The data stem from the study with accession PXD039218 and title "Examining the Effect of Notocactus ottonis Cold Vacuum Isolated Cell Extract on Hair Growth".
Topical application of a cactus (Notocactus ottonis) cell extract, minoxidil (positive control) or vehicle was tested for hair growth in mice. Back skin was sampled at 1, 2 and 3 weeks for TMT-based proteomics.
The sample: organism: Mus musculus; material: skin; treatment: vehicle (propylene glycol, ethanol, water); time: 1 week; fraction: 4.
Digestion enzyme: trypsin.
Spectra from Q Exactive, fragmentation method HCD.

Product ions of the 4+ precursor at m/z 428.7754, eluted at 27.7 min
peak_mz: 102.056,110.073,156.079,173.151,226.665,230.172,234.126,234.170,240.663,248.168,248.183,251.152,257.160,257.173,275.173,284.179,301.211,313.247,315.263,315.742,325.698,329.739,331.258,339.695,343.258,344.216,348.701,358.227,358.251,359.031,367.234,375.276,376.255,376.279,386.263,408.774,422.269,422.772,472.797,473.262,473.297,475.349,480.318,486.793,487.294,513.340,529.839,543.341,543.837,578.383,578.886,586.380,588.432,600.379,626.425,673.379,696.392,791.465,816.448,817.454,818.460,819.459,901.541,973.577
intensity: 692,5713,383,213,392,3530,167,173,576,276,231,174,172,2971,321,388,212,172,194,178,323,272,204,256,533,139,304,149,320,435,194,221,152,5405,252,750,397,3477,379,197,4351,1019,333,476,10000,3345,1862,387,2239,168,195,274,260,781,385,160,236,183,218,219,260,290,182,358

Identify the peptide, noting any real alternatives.
(+229.16)-AK(+229.16)GEEILHK(+229.16) - firm

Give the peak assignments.
102.056 [imm E], 110.073 [imm H], 230.172 [whole tag], 251.152 [internal LH], 257.173 [y2^2+], 301.211 [b1], 329.739 [b2^2+], 358.251 [b3^2+], 376.279 [y1], 422.772 [b4^2+], 487.294 [b5^2+], 513.340 [y2], 543.837 [b6^2+], 600.379 [b7^2+], 626.425 [y3], 673.379 [internal K(+229.16)GEE], 973.577 [b5]

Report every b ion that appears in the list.
b1, b2, b3, b4, b5, b6 and b7.

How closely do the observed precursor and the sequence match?
The theoretical m/z is 428.7723, which gives an error of +7.2 ppm.

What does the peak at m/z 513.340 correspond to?
m/z 513.340 is labelled y2, which refers to the last 2 residues (HK), charge 1+.

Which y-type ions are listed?
y1, y2 and y3.